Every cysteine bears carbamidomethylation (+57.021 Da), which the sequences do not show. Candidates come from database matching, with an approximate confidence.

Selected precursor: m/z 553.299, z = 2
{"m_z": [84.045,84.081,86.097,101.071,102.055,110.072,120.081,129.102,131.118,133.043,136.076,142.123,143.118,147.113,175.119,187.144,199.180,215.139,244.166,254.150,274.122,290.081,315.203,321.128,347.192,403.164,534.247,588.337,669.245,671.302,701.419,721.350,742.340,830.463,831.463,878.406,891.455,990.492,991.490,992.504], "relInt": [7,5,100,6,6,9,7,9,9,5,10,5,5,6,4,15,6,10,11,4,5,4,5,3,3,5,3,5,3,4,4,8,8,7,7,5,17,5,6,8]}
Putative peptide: LTGLNYEAPK
Match probability: 99%
Modifications: none
Molecular formula: C50H80N12O16
Calculated monoisotopic mass: 1104.5815 Da
Backbone bonds with an ion: 6 of 9
Residues the ladder does not order: G3-L4, N5-E7
Labelled peaks:
imm(L/I)	86.10
y8	891.46
a2	187.14
y2	244.17
b2	215.14
imm(Y)	136.08
y1-H2O	129.10
y9	992.50
y6	721.35
imm(E-H2O)	84.05
y1	147.11
imm(E)	102.06
imm(K-NH3)	84.08
y3	315.20
b3-H2O	254.15

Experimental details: The sample was taken from Homo sapiens. Sample conditions: run type: fraction series; strain: Hep3B; material: cells; health: hepatocellular carcinoma; method: Q Exactive, data-dependent LC-MS/MS; fraction: fraction 3. Fragmentation = HCD.